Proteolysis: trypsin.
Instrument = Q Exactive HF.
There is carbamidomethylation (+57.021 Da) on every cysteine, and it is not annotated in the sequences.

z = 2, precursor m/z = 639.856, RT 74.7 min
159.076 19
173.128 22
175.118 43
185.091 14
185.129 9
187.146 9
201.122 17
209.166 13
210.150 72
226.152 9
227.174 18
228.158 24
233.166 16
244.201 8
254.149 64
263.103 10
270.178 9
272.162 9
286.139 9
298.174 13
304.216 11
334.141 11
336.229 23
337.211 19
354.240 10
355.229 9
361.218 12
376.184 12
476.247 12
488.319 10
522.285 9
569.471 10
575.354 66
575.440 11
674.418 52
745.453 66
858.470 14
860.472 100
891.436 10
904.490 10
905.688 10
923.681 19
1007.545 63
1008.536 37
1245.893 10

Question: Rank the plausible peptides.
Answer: ASLFDAVSSLIR
Chance of being right: 99%
Next best: none

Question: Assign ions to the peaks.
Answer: 159.08 is b2+; 173.13 is internal-SL-CO; 175.12 is y1+; 201.12 is internal-SL; 227.17 is internal-LI; 254.15 is b3-H2O+; 263.10 is internal-FD; 272.16 is b3+; 286.14 is internal-DAV; 334.14 is internal-FDA; 376.18 is internal-LFD; 488.32 is y4+; 575.35 is y5+; 674.42 is y6+; 745.45 is y7+; 860.47 is y8+; 1007.55 is y9+

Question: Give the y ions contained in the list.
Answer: y1, y4, y5, y6, y7, y8 and y9.

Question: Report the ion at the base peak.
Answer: It is y8+ at m/z 860.472: the last 8 residues (DAVSSLIR), charge 1+.

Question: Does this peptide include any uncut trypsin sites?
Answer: No, none.

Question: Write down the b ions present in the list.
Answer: b2 and b3.